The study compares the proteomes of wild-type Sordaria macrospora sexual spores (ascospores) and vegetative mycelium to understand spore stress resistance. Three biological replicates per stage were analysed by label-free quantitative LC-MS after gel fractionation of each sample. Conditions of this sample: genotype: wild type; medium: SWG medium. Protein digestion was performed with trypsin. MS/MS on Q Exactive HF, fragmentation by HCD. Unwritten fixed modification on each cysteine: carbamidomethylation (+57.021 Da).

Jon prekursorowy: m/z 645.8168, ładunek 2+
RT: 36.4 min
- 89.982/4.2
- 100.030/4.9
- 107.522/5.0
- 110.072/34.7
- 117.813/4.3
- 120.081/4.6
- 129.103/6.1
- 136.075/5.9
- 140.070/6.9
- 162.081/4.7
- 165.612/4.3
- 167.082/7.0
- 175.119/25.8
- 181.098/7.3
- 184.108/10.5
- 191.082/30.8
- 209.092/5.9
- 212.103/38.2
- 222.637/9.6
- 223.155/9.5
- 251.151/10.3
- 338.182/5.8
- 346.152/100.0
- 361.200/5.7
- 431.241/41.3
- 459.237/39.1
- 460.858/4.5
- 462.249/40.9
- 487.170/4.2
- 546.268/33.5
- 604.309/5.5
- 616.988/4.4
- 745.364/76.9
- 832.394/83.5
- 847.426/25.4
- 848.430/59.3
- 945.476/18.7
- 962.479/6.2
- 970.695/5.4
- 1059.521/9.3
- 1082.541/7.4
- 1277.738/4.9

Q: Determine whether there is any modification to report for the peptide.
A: Yes: cyclisation to pyroglutamate on the N-terminus.

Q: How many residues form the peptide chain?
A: Residue count: 11.

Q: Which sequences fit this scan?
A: (pyro)-QPHLSPADTWR
Chance of being right: 99%
Next best: none in contention

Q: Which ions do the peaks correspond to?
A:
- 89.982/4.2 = ?
- 100.030/4.9 = ?
- 107.522/5.0 = ?
- 110.072/34.7 = immonium H
- 117.813/4.3 = ?
- 120.081/4.6 = ?
- 129.103/6.1 = ?
- 136.075/5.9 = ?
- 140.070/6.9 = ?
- 162.081/4.7 = ?
- 165.612/4.3 = ?
- 167.082/7.0 = ?
- 175.119/25.8 = y1
- 181.098/7.3 = a2
- 184.108/10.5 = ?
- 191.082/30.8 = b2-H2O
- 209.092/5.9 = b2
- 212.103/38.2 = ?
- 222.637/9.6 = ?
- 223.155/9.5 = int. HL-CO
- 251.151/10.3 = int. HL
- 338.182/5.8 = int. HLS
- 346.152/100.0 = b3
- 361.200/5.7 = y2
- 431.241/41.3 = a4
- 459.237/39.1 = b4
- 460.858/4.5 = ?
- 462.249/40.9 = y3
- 487.170/4.2 = ?
- 546.268/33.5 = b5
- 604.309/5.5 = ?
- 616.988/4.4 = ?
- 745.364/76.9 = y6
- 832.394/83.5 = y7
- 847.426/25.4 = ?
- 848.430/59.3 = ?
- 945.476/18.7 = y8
- 962.479/6.2 = ?
- 970.695/5.4 = ?
- 1059.521/9.3 = ?
- 1082.541/7.4 = y9
- 1277.738/4.9 = ?

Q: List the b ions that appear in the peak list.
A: b2, b3, b4 and b5.

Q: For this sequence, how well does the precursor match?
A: Calculation gives m/z 645.8149, hence an error of +2.9 ppm.